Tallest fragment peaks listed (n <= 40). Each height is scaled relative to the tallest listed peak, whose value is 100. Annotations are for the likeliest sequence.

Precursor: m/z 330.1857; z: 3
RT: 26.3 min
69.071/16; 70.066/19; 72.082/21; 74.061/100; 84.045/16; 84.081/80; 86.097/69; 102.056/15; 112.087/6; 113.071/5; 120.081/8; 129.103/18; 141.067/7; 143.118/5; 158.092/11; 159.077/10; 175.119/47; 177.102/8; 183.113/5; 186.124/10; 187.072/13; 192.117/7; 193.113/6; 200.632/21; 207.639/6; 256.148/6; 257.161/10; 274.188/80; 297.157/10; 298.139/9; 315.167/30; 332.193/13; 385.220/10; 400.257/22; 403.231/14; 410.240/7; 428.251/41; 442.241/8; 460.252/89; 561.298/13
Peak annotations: 175.119: y1+ | 274.188: y2+ | 403.231: y3+ | 460.252: y4+ | 561.298: y5+ | 186.124: b2+ | 315.167: b3+ | 428.251: b4+ | 158.092: y1-NH3+ | 257.161: y2-NH3+ | 385.220: y3-H2O+ | 193.113: y3-H2O++ | 442.241: y4-H2O+ | 297.157: b3-H2O+ | 298.139: b3-NH3+ | 410.240: b4-H2O+ | 256.148: b5-H2O++ | 400.257: a4+ | 141.067: internal-TG-H2O | 159.077: internal-TG | 187.072: internal-GE | 72.082: imm(V) | 74.061: imm(T) | 84.045: imm(E-H2O) | 84.081: imm(K-NH3) | 86.097: imm(L/I) | 102.056: imm(E) | 112.087: imm(R-NH3)
First choice: KGEITGEVR (confidence 50%); else KGELTGEVR (confidence 50%)
These differ only by I and L, which have the same mass.
Observed mass: 987.535 Da

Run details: The material is from Mus musculus. Experimental condition: material: inferior vena cava tissue; time: postoperative day 7. The sample was digested using trypsin. Note that the instrument was Q Exactive HF.